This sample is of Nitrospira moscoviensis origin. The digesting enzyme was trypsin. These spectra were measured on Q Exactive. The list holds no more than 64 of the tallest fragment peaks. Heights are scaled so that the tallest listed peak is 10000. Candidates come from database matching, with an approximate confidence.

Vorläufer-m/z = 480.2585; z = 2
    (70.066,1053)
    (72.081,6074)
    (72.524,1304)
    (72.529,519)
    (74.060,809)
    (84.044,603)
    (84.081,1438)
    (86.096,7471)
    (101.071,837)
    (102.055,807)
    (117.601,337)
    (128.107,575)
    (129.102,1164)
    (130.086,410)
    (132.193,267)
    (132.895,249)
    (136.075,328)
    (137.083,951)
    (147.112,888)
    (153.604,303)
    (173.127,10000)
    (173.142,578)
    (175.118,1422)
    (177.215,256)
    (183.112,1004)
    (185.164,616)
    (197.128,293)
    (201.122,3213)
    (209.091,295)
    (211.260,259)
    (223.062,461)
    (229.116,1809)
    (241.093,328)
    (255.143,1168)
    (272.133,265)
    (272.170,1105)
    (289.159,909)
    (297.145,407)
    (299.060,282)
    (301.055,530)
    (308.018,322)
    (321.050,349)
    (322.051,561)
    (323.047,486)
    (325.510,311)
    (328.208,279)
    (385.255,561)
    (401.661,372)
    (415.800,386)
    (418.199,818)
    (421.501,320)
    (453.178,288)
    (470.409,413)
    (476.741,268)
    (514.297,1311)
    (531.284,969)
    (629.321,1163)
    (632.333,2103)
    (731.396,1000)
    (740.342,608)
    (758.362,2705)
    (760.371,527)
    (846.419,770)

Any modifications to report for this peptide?
None to report.

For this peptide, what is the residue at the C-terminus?
It is arginine (R).

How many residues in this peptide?
8 residues long.

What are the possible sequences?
{"LDVTIENR": 0.99}

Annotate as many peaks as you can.
72.081 -> imm. V, 74.060 -> imm. T, 84.044 -> imm. E-H2O, 86.096 -> imm. L/I, 102.055 -> imm. E, 175.118 -> y1, 201.122 -> a2, 229.116 -> b2, 272.133 -> y2-NH3, 289.159 -> y2, 418.199 -> y3, 531.284 -> y4, 632.333 -> y5, 731.396 -> y6, 846.419 -> y7
Probable second peptide in the scan: TVEDELPR [z=2] - 272.170 -> y2, 385.255 -> y3, 514.297 -> y4, 629.321 -> y5, 758.362 -> y6